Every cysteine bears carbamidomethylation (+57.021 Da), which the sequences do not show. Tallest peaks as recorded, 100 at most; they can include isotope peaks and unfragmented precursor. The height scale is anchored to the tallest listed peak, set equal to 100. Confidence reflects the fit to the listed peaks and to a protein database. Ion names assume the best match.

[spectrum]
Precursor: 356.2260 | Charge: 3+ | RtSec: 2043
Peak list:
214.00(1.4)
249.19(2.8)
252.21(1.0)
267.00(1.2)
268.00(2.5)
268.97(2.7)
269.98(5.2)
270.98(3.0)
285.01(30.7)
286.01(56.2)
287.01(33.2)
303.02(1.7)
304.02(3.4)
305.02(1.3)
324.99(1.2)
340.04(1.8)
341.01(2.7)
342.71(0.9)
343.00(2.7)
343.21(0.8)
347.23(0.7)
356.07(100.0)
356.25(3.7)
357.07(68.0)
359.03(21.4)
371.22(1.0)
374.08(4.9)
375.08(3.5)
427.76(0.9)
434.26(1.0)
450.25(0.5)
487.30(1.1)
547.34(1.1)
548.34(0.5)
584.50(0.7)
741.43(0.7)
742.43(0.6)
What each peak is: 342.71 y5^2+; 347.23 y2; 371.22 y6^2+; 427.76 y7^2+; 434.26 y3; 547.34 y4; 741.43 y6; 742.43 y6 isotope
Possible peptides:
1) VLIGHISK[+72.0211]K | 0.40

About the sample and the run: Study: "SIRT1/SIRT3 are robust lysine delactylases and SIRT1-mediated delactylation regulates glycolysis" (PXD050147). The origin of the sample is Homo sapiens. Sample conditions: strain: HepG2; material: cells; health: hepatoblastoma; genotype: SIRT1 knockout; extract: lysine lactylation peptide enrichment (pan anti-Kla). The peptides result from digestion with trypsin. The spectra come from Q Exactive HF, and fragmentation was by HCD.